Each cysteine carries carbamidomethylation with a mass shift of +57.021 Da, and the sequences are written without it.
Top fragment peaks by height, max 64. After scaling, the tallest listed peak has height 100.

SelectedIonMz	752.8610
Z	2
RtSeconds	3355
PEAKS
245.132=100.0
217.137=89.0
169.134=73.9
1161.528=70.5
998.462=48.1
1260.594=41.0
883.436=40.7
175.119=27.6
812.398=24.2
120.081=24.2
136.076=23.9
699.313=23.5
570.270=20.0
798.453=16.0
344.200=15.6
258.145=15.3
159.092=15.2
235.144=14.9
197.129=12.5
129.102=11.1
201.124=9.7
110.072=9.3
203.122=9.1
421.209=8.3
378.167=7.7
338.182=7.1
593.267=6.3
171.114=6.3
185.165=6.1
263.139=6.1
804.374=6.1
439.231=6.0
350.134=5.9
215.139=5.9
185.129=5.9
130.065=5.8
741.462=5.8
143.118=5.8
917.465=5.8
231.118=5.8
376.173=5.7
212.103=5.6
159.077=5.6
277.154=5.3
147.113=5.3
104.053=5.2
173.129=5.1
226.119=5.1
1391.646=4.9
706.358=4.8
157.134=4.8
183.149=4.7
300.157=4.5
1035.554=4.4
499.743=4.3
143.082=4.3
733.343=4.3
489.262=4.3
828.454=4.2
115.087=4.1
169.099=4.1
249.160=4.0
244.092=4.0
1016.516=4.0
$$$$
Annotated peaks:
104.053 imm(M)
136.076 imm(Y)
157.134 internal AL-CO
175.119 y1+
185.129 internal AL
203.122 internal MV-CO
217.137 a2+
231.118 internal MV
235.144 internal VY-CO
245.132 b2+
263.139 internal VY
300.157 internal DAL
338.182 y2+
344.200 b3+
350.134 internal YDA
378.167 internal VYD
439.231 y3+
570.270 y4+
699.313 y5+
812.398 y6+
883.436 y7+
998.462 y8+
1161.528 y9+
1260.594 y10+
1391.646 y11+
Proposed peptide: LMVYDALEMTYR 99%
Modified residues: none
Formula: C67H105N15O20S2
Calculated mass: 1503.7102 Da
Bonds covered: 11 of 11
Protein match: Probable adenylyltransferase/sulfurtransferase MoeZ (moeB, Q0RD00)
Taxon: Frankia alni

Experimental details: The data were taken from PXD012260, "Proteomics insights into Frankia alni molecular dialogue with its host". The sample comes from Frankia alni ACN14a. Sample conditions: strain: ACN14a. Peptides were produced with trypsin as the protease. Instrument = Q Exactive.